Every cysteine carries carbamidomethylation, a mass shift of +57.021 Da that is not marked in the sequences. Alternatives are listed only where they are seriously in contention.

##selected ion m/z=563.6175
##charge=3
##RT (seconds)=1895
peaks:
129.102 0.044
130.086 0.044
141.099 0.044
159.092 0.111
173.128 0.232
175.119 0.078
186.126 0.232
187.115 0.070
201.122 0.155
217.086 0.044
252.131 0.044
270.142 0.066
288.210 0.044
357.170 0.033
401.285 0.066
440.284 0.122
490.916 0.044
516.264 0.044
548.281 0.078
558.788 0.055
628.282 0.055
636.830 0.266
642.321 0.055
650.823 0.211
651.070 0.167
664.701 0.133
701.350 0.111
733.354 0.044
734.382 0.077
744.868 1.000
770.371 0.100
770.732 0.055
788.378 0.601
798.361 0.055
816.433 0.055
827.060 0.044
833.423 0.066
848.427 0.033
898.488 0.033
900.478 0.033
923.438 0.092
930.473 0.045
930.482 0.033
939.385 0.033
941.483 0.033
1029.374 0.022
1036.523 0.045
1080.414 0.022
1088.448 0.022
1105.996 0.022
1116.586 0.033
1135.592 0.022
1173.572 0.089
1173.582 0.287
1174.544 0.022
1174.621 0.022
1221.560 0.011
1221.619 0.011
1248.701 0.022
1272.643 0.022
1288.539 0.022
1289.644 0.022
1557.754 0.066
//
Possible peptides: {"LSSEVGWNHYDIIR": "99%"}
Precursor error: -0.7 ppm; Matched intensity: 56%; Backbone bonds with an ion: 10 of 13; Observed mass: 1687.831 Da; Order taken from the database: H9-D11
Peak annotations:
y12^2+ 744.868
y13^2+ 788.378
y9 1173.582
y10^2+ 636.830
a2 173.128
b2 201.122
y11^2+ 701.350
Imm-W 159.092
y1 175.119
y13-18 1557.754
b3-18 270.142
y3 401.285
y6 816.433
y8^2+ 558.788
b5 516.264
y7 930.482
y10 1272.643
b11 1288.539

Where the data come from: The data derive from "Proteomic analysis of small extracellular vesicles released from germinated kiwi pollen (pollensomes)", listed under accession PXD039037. Derived from Actinidia chinensis. Experimental condition: material: extracellular vesicles from pollen; treatment: germinated pollen; medium: germination medium (10% sucrose, boric acid, calcium nitrate). The enzyme used for digestion was trypsin. The peptides were measured on TripleTOF 6600.